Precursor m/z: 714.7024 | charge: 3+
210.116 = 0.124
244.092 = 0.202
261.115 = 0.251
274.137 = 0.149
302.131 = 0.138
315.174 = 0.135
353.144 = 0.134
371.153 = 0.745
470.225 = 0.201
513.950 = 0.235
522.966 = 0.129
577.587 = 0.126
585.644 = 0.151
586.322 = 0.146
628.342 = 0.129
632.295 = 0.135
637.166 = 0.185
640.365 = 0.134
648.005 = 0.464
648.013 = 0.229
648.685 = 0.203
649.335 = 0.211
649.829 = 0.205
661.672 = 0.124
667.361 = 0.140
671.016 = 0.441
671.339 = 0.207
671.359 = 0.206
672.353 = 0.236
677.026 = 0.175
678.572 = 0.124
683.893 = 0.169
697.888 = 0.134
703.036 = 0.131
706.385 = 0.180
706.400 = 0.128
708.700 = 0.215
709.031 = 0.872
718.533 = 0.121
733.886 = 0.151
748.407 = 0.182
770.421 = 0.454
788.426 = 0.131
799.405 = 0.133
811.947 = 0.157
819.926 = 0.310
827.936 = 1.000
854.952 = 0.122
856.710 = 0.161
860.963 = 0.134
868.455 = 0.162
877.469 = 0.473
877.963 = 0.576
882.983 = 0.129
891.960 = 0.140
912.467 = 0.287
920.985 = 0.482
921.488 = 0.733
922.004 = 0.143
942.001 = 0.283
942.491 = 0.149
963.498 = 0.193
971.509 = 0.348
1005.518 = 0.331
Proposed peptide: (ac)-SATSVDQRPKGQGNKVSVQN - very high
Modified residues: acetylation on the N-terminus; Calculated mass: 2141.0825 Da; Intensity explained: 55%; Bonds covered: 11 of 19; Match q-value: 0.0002; From protein: YTH domain-containing family protein 3 (Ythdf3, Q8BYK6); Observed mass: 2141.085 Da; Order not shown by the fragments: S1-A2, P9-Q12, N14-S17, V18-Q19
Peak labels: 244.092 = y2-NH3 | 274.137 = a3 | 302.131 = b3 | 371.153 = b4-H2O | 470.225 = b5-H2O | 628.342 = y12(2+) | 648.005 = y18(3+) | 649.335 = b12(2+) | 706.385 = y13(2+) | 708.700 = parent-H2O(3+) | 709.031 = parent-NH3(3+) | 770.421 = y14(2+) | 788.426 = y7 | 827.936 = y15(2+) | 868.455 = y16-H2O(2+) | 877.469 = y16(2+) | 877.963 = y16(2+)+i | 891.960 = b17(2+) | 912.467 = y17-NH3(2+) | 920.985 = y17(2+) | 921.488 = y17(2+)+i | 971.509 = y18(2+) | 1005.518 = b19(2+)

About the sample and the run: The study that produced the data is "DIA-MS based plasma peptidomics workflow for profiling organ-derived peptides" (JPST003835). The sample material stems from Mus musculus. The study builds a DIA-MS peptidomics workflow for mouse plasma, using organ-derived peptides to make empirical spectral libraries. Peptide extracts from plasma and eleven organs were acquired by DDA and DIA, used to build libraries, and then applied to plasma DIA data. Sample details: material: kidney; extract: endogenous peptide extract. No digest: the peptides were measured without adding a protease. Mass spectrometer: timsTOF HT.